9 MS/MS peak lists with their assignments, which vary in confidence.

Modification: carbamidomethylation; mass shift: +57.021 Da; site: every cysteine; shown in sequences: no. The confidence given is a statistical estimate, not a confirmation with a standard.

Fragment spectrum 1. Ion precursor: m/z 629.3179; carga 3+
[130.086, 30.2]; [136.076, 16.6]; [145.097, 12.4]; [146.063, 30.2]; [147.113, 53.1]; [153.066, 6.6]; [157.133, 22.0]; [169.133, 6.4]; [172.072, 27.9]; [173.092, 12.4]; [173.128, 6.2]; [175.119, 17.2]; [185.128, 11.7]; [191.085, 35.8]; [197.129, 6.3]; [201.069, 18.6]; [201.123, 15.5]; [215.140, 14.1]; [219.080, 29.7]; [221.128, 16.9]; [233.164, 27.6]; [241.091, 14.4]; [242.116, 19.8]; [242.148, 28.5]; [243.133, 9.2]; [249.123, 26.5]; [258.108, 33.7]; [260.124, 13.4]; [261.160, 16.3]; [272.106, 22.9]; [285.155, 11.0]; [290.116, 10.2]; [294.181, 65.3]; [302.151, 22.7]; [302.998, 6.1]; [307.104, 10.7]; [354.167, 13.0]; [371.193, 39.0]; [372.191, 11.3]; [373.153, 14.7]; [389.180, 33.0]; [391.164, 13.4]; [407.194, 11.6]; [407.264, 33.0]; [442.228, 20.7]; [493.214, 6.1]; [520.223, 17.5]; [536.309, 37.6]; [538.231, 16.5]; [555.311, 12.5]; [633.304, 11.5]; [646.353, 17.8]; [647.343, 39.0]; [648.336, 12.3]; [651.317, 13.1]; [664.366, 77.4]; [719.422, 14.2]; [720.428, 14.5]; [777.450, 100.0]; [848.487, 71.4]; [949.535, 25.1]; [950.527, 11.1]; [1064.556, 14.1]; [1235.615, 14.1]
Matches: {"MSATFIGNN(deam)TAIQELFK": 0.80, "MSATFIGN(deam)NTAIQELFK": 0.15}
Protein match: Tubulin beta-8 chain (TUBB8, Q3ZCM7) | Taxon: Homo sapiens
Fragment matches, taking the likeliest candidate:
- y1 +K, 147.113
- y2 +F, 294.181
- y3 +L, 407.264
- y4 +E, 536.309
- y5 +Q, 664.366
- y6 +I, 777.450
- y7 +A, 848.487
- y8 +T, 949.535
- y9 +N(deam), 1064.556
- y11 +GN, 1235.615
- b2 +MS, 219.080
- b3 +A, 290.116
- b4 +T, 391.164
- b5 +F, 538.231
- b6 +I, 651.317
- y1-NH3, 130.086
- y5-H2O, 646.353
- y5-NH3, 647.343
- b2-H2O, 201.069
- b3-H2O, 272.106
- b4-H2O, 373.153
- b5-H2O, 520.223
- b6-H2O, 633.304
- a2, 191.085
- int(AT-CO), 145.097
- int(AI-CO), 157.133
- int(GN), 172.072
- int(AT), 173.092
- int(AI), 185.128
- int(EL-CO), 215.140
- int(TF-CO), 221.128
- int(FI-CO), 233.164
- int(IQ), 242.148
- int(EL), 243.133
- int(TF), 249.123
- int(QE), 258.108
- int(SAT), 260.124
- int(FI), 261.160
- int(IGN), 285.155
- int(IQE), 371.193
- int(SATF), 407.194
- int(AIQE), 442.228

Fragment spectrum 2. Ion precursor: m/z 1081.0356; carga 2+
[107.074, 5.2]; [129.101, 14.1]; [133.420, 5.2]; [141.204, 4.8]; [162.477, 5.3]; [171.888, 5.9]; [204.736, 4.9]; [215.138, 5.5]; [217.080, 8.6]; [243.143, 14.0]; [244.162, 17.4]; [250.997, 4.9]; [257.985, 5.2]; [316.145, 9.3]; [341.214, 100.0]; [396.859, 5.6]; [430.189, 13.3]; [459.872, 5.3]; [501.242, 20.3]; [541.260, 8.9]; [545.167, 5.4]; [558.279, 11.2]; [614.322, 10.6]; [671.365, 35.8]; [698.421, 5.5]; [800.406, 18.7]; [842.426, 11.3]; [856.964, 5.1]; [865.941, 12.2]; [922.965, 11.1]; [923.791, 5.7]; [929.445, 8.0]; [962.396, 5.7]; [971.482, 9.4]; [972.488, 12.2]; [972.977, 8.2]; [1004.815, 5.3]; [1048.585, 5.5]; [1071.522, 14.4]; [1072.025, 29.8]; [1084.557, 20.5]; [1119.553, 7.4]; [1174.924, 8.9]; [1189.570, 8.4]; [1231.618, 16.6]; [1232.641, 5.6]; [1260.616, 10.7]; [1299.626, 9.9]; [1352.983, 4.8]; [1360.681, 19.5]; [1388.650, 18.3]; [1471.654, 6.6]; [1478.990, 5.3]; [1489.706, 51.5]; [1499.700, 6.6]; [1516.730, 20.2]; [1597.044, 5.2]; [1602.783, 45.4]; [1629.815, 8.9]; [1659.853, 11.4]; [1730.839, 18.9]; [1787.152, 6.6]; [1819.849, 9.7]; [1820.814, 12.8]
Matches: {"TDVNKIEEFLEEVLCPPK at M+1": 0.90}
Matched intensity: 68% | Protein match: Chloride intracellular channel protein 4 (CLIC4, Q9Y696) | Taxon: Homo sapiens
Fragment matches:
- y2 +PK, 244.162
- y3 +P, 341.214
- y4 +C, 501.242
- y5 +L, 614.322
- y7 +EV, 842.426
- y8 +E, 971.482
- y9 +L, 1084.557
- y10 +F, 1231.618
- y11 +E, 1360.681
- y12 +E, 1489.706
- y13 +I, 1602.783
- y14++ +K, 865.941
- y15++ +N, 922.965
- y16++ +V, 972.488
- b2 +TD, 217.080
- b3 +V, 316.145
- b4 +N, 430.189
- b5 +K, 558.279
- b6 +I, 671.365
- b7 +E, 800.406
- b8 +E, 929.445
- b14, 1659.853
- b15 +C, 1819.849
- y1-H2O, 129.101
- b5-NH3, 541.260
- p-H2O++, 1071.522
- p-NH3++, 1072.025
- int(NK), 243.143

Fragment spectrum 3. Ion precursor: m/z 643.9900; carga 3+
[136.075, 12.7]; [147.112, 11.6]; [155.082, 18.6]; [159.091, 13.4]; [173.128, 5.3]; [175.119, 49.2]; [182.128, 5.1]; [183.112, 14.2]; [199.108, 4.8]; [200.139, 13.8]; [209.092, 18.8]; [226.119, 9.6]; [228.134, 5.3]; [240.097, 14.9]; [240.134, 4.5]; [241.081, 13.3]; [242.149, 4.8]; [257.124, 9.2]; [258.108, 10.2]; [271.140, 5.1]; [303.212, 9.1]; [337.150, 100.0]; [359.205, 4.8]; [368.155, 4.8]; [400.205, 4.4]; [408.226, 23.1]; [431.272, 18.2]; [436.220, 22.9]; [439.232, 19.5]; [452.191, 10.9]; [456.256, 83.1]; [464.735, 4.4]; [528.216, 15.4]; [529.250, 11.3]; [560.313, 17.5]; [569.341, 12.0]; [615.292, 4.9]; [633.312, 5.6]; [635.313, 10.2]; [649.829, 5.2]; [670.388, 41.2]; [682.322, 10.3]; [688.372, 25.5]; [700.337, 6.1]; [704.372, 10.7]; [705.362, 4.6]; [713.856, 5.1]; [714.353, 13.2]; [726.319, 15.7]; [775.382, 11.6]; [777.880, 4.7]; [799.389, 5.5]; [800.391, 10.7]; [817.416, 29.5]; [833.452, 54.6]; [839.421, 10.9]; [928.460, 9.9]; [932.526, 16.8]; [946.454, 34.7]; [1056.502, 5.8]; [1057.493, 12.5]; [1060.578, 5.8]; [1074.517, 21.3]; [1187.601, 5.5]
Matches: {"(carb)-KWEQQLQEEQEQKR": 0.90}
Matched intensity: 30% | Protein match: LIM domain only protein 7 (LMO7, Q8WWI1) | Taxon: Homo sapiens
Fragment matches:
- y1 +R, 175.119
- y2 +K, 303.212
- y3 +Q, 431.272
- y4 +E, 560.313
- y5 +Q, 688.372
- y6 +E, 817.416
- y7 +E, 946.454
- y8 +Q, 1074.517
- y9 +L, 1187.601
- b4, 615.292
- y6-NH3, 800.391
- y6-H2O++, 400.205
- y8-H2O, 1056.502
- y8-NH3, 1057.493
- y8-NH3++, 529.250
- y11-NH3++, 713.856
- y12-H2O++, 777.880
- b5-NH3, 726.319
- Imm-W, 159.091

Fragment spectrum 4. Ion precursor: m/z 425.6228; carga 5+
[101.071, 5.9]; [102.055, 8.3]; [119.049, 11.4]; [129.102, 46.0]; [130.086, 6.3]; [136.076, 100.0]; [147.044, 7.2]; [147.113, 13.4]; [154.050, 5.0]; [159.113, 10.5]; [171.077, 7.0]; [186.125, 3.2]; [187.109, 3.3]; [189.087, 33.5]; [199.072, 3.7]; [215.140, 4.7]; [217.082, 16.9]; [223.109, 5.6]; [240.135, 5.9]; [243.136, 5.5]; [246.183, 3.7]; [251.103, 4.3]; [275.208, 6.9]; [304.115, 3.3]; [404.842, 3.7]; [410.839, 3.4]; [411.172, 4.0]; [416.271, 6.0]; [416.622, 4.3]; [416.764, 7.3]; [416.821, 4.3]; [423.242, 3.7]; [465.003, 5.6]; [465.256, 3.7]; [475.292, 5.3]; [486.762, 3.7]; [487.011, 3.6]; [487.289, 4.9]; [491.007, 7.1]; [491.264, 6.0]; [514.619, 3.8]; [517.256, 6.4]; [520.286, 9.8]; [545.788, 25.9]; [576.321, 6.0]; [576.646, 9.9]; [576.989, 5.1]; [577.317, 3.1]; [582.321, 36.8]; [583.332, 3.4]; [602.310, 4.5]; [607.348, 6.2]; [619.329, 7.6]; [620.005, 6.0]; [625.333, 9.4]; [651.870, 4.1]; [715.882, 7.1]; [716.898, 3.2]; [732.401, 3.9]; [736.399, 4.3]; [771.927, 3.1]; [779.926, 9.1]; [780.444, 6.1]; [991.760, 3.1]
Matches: {"YSESVKEAQEKLEQAEKK": 0.99}
Matched intensity: 49% | Protein match: Tropomyosin beta chain (TPM2, P07951) | Taxon: Homo sapiens
Fragment matches:
- y1 +K, 147.113
- y2 +K, 275.208
- y4 +AE, 475.292
- y6 +EQ, 732.401
- y7++ +L, 423.242
- y8++ +K, 487.289
- y12++, 715.882
- y13++ +K, 779.926
- y13+++, 520.286
- y15+++ +SV, 582.321
- y16+++ +E, 625.333
- b2 +YS, 251.103
- y1-H2O, 129.102
- y1-NH3, 130.086
- a2, 223.109
- int(SES), 304.115
- Imm-Q, 101.071
- Imm-E, 102.055
- Imm-Y, 136.076

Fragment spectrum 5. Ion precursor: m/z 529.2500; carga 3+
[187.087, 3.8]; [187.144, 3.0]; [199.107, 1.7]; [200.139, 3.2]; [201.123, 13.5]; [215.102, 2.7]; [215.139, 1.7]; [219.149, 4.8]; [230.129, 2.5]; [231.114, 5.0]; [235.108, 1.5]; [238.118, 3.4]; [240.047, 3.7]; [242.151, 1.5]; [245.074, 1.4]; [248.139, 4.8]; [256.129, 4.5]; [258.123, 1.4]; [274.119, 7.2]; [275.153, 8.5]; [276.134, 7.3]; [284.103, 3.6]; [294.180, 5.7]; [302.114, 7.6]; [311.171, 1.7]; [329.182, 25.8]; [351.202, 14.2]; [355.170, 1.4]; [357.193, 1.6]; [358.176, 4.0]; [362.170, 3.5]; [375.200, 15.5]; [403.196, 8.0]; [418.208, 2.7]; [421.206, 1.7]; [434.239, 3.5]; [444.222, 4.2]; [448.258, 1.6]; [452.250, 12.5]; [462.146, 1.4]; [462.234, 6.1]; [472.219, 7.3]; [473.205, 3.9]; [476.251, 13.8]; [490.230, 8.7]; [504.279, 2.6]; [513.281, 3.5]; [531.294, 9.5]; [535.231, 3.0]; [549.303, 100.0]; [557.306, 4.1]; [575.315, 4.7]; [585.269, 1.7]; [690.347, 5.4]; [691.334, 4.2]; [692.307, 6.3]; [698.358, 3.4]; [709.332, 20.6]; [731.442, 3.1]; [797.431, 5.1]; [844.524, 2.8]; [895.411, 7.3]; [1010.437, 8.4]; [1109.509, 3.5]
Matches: {"SIQFVDWCPTGFK at M+1": 0.90}
Matched intensity: 78%
Fragment matches:
- y2 +FK, 294.180
- y3 +G, 351.202
- y4 +T, 452.250
- y5 +P, 549.303
- y5++, 275.153
- y6 +C, 709.332
- y6++, 355.170
- y7 +W, 895.411
- y8 +D, 1010.437
- y9 +V, 1109.509
- b2 +SI, 201.123
- b3 +Q, 329.182
- b4 +F, 476.251
- b5 +V, 575.315
- b6 +D, 690.347
- y4-H2O, 434.239
- y5-H2O, 531.294
- y6-NH3, 692.307
- b3-H2O, 311.171
- b5-H2O, 557.306
- a4, 448.258
- int(PT), 199.107
- int(VD), 215.102
- int(PTG-H2O), 238.118
- int(IQ), 242.151
- int(QF-CO), 248.139
- int(PTG), 256.129
- int(DW-CO), 274.119
- int(QF), 276.134
- int(DW), 302.114
- int(FVD), 362.170
- int(QFV), 375.200
- int(PTGF), 403.196
- int(DWC), 462.146
- int(QFVD), 490.230

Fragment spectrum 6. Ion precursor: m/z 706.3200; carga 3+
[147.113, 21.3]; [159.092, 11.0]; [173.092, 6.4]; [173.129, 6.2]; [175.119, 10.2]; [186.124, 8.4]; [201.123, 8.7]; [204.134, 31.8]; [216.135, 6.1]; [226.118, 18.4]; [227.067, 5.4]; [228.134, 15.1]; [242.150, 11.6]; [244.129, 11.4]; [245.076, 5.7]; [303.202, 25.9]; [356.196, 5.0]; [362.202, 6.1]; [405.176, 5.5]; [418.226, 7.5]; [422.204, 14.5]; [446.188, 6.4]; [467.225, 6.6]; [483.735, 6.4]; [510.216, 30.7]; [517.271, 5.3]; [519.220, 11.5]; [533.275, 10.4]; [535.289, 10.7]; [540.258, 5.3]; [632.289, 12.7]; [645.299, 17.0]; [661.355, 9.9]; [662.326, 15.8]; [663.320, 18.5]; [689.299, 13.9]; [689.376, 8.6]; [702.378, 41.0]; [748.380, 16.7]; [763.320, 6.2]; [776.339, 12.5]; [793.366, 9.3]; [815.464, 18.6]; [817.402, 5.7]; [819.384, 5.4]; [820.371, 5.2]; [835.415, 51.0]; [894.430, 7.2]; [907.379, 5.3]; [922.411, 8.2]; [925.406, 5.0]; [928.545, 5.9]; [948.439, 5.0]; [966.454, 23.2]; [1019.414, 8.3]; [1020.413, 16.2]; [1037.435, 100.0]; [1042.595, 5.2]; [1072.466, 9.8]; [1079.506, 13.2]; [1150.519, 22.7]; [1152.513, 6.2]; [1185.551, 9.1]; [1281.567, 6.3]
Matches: {"QFRTEMEDLMSSKDDVGK at M+1": 0.90}
Matched intensity: 61% | Protein match: Myosin-9 (MYH9, P35579) | Taxon: Homo sapiens
Fragment matches:
- y1 +K, 147.113
- y2 +G, 204.134
- y3 +V, 303.202
- y4 +D, 418.226
- y6 +KD, 661.355
- y7 +S, 748.380
- y8 +S, 835.415
- y9 +M, 966.454
- y9++, 483.735
- b4, 533.275
- b5 +E, 662.326
- b6 +M, 793.366
- b7 +E, 922.411
- b8 +D, 1037.435
- b8++, 519.220
- b9 +L, 1150.519
- b10 +M, 1281.567
- b15++, 907.379
- y2-H2O, 186.124
- y8-H2O, 817.402
- y9-H2O, 948.439
- b5-NH3, 645.299
- b6-NH3, 776.339
- b8-H2O, 1019.414
- b8-NH3, 1020.413
- b8-H2O++, 510.216
- int(SK), 216.135
- int(ED-H2O), 227.067
- int(KD), 244.129
- int(ED), 245.076
- int(SKDD), 446.188

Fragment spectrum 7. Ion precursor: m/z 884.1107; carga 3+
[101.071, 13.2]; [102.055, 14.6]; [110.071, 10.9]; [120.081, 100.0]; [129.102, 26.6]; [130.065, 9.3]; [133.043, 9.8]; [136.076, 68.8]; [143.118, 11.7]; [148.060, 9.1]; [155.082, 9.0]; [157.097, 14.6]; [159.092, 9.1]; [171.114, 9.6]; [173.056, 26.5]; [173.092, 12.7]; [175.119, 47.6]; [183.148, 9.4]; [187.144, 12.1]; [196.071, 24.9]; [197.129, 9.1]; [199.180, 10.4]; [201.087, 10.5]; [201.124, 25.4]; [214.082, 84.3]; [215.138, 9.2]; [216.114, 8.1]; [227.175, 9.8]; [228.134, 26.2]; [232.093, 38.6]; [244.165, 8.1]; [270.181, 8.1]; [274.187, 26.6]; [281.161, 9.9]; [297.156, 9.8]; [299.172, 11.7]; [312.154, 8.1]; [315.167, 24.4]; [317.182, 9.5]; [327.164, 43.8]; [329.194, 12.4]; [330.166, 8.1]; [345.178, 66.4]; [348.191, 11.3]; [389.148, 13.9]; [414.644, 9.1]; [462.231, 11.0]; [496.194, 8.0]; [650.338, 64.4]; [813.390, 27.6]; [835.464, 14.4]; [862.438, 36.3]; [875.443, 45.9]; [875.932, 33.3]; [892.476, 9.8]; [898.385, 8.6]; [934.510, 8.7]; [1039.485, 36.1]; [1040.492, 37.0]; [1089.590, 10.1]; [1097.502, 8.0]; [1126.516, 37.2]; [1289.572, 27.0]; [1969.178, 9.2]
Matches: {"(carb)-STLINSLFLTDLYSPEYPGPSHR": 0.90}
Matched intensity: 64% | Protein match: Septin-7 (SEPTIN7, Q16181) | Taxon: Homo sapiens
Fragment matches:
- y1 +R, 175.119
- y6, 650.338
- y7 +Y, 813.390
- y9 +PE, 1039.485
- y10 +S, 1126.516
- y11 +Y, 1289.572
- b2 +(carb)-ST, 232.093
- b3 +L, 345.178
- b2-H2O, 214.082
- b3-H2O, 327.164
- a3, 317.182
- int(PG), 155.082
- int(TL-CO), 187.144
- int(TL-H2O), 197.129
- int(LI-CO), 199.180
- int(SL), 201.124
- int(TL), 215.138
- int(LI), 227.175
- int(IN), 228.134
- int(INS-H2O), 297.156
- int(LTD-H2O), 312.154
- int(INS), 315.167
- int(LTD), 330.166
- int(SLF), 348.191
- int(NSLF), 462.231
- Imm-E, 102.055
- Imm-H, 110.071
- Imm-F, 120.081
- Imm-Y, 136.076
- y9 M+1, 1040.492

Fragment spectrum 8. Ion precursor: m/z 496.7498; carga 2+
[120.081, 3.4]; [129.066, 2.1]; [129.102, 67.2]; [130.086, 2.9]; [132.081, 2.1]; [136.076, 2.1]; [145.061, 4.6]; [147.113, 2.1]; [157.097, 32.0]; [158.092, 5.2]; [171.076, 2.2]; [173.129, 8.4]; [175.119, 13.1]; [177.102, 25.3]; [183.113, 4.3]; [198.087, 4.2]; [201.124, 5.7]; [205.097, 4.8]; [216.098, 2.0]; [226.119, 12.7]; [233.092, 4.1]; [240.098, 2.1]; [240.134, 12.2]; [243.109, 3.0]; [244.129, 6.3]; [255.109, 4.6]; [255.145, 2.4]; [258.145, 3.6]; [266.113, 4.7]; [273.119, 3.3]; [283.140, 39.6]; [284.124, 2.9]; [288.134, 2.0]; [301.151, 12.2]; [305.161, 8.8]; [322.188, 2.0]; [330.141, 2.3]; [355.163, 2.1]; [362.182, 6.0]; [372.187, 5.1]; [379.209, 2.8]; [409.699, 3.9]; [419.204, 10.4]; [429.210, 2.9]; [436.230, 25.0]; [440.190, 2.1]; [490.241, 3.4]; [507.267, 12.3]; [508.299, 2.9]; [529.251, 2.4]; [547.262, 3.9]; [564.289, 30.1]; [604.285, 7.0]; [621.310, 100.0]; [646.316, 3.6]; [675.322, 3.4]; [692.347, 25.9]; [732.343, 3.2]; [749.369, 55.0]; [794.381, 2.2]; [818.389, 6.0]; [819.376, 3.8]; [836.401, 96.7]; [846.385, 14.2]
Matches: {"(carb)-LSGAGGAGGFR": 0.99}
Matched intensity: 86% | Protein match: Alpha-internexin (INA, Q16352) | Taxon: Homo sapiens
Fragment matches:
- y1 +R, 175.119
- y2 +F, 322.188
- y3 +G, 379.209
- y4 +G, 436.230
- y5 +A, 507.267
- y6 +G, 564.289
- y7 +G, 621.310
- y8 +A, 692.347
- y9 +G, 749.369
- y10 +S, 836.401
- b1 +(carb)-L, 157.097
- b2 +S, 244.129
- b3 +G, 301.151
- b4 +A, 372.187
- b5 +G, 429.210
- y1-NH3, 158.092
- y2-NH3, 305.161
- y3-NH3, 362.182
- y4-NH3, 419.204
- y5-NH3, 490.241
- y6-NH3, 547.262
- y7-NH3, 604.285
- y8-NH3, 675.322
- y9-NH3, 732.343
- y10-NH3, 819.376
- y10-H2O++, 409.699
- b2-H2O, 226.119
- b3-H2O, 283.140
- a1, 129.102
- int(GA), 129.066
- int(SG), 145.061
- int(GF-CO), 177.102
- int(SGA-H2O), 198.087
- int(GF), 205.097
- int(SGA), 216.098
- int(GAGG), 243.109
- int(SGAG), 273.119
- Imm-F, 120.081

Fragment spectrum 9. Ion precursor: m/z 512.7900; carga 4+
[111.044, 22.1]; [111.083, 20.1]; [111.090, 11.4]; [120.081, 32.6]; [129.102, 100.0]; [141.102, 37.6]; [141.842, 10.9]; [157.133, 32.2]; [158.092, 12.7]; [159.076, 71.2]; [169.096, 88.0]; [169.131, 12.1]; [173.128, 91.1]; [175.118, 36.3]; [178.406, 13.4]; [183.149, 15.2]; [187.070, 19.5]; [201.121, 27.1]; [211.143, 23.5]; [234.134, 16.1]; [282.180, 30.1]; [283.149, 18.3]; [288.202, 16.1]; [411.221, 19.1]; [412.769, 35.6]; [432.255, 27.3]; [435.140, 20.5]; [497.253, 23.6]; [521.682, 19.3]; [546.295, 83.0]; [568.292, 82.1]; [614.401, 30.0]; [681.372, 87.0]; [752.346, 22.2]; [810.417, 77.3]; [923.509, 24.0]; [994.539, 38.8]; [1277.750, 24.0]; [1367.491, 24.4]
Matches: {"KISSIQ(deam)SIVPALEIANAHR": 0.85}
Matched intensity: 37% | Protein match: 60 kDa heat shock protein, mitochondrial (HSPD1, P10809) | Taxon: Homo sapiens
Fragment matches:
- y1 +R, 175.118
- y4 +NAH, 497.253
- y5 +A, 568.292
- y6 +I, 681.372
- y7 +E, 810.417
- y8 +L, 923.509
- y9 +A, 994.539
- y10++ +P, 546.295
- y1-NH3, 158.092
- int(PAL), 282.180
- int(PALE), 411.221

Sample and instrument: The sample comes from Homo sapiens. Digestion enzyme: trypsin. The fragments were produced by HCD.